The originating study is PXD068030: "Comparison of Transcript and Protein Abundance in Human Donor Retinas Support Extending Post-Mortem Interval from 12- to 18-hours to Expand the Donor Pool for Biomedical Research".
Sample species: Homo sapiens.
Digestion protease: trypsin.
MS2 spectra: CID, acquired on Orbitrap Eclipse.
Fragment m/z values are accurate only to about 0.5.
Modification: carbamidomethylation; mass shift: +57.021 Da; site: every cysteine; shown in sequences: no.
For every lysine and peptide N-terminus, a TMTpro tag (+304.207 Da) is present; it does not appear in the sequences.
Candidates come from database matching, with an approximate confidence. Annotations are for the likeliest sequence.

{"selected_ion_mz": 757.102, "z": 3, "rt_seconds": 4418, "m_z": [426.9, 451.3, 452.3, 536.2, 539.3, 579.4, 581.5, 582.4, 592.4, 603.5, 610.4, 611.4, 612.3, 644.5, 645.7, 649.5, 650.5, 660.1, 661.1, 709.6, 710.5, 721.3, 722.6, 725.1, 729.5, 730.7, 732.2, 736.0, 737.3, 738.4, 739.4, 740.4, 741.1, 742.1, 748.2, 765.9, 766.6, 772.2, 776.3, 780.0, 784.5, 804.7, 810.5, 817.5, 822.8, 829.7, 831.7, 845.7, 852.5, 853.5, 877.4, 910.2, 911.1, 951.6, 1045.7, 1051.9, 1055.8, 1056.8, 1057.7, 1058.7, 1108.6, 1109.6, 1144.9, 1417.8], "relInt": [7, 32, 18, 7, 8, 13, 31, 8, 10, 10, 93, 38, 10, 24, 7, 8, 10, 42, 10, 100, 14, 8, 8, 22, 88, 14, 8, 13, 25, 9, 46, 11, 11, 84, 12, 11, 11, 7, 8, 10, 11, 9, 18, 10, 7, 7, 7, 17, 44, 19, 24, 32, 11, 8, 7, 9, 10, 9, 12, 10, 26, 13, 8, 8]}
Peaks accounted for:
451.3 → y1
611.4 → y2
739.4 → y3
852.5 → y4
426.9 → y4 2+
951.6 → y5
581.5 → y7 2+
1108.6 → b8
603.5 → b9 2+
660.1 → b10 2+
1417.8 → b11
709.6 → b11 2+
765.9 → b12 2+
910.2 → b14 2+
612.3 → y2 M+1
740.4 → y3 M+1
853.5 → y4 M+1
1109.6 → b8 M+1
Proposed peptide: LALTTSGCPLVIQCK (confident)
Molecular formula: C87[13C]14H175N21[15N]4O28S2; Explained intensity: 39%; Bonds covered: 7 of 14; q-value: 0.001; Protein match: Phosphatidylinositol-3,5-bisphosphate 3-phosphatase MTMR6 (MTMR6, Q9Y217); Species: Homo sapiens; Neutral mass: 2268.284 Da